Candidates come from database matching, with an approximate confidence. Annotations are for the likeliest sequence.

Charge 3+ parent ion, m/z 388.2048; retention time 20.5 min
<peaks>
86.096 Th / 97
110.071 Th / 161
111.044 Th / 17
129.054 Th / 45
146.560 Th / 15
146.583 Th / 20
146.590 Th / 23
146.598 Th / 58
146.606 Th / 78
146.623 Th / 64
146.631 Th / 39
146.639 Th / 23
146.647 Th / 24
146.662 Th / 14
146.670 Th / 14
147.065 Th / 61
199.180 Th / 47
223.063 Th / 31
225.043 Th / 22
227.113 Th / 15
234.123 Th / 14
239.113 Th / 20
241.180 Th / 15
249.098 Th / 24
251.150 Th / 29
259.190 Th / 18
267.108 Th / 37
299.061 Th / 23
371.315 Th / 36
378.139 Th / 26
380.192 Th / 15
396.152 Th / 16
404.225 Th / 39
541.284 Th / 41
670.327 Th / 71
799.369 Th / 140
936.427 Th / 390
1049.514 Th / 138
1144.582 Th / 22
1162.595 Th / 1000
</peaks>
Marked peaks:
| m/z | ion |
|---|---|
| 404.23 | y4 |
| 541.28 | y5 |
| 670.33 | y6 |
| 799.37 | y7 |
| 936.43 | y8 |
| 1049.51 | y9 |
| 380.19 | b6++ |
| 199.18 | a2 |
| 1162.60 | precursor |
| 378.14 | int HEE-H2O |
| 396.15 | int HEE |
| 86.10 | imm(L/I) |
| 110.07 | imm(H) |
Top candidate: LLHEEHSRAA
Certainty: 99%
Could also be: n/a
Modified residues: none | Calculated monoisotopic mass: 1161.5891 Da | Precursor error: +3.0 ppm | Backbone bonds with an ion: 6 of 9 | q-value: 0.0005 | Organism: Homo sapiens | Observed mass: 1161.593 Da | Order taken from the database: S7-A10

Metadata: Derived from Homo sapiens. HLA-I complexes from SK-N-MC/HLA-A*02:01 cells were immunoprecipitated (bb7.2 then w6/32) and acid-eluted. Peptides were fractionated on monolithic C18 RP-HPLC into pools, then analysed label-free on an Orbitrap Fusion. Recorded for this sample: run type: fraction series; strain: SK-N-MC expressing HLA-A*02:01; material: cells; health: Ewing sarcoma; treatment: untreated; extract: HLA class I peptides (bb7.2 immunoprecipitation); fraction: 9. The analysis was done without digesting the sample with a protease. Acquisition was done on Orbitrap Fusion.